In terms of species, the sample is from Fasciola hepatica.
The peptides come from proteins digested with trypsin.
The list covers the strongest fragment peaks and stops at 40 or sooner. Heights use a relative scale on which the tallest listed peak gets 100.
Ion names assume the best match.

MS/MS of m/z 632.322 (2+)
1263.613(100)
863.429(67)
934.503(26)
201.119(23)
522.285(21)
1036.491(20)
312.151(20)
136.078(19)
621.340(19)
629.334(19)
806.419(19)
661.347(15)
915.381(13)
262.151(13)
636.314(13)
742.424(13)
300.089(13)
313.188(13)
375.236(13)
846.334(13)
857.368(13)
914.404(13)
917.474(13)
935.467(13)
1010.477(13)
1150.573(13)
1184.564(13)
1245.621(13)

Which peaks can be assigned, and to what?
262.151,y2+
375.236,y3+
621.340,y5+
806.419,y7+
742.424,y7-CH4SO+

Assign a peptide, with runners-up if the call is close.
1) ISEAGGQVM[Oxidation]LSR, probability 99%

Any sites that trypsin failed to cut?
None were missed.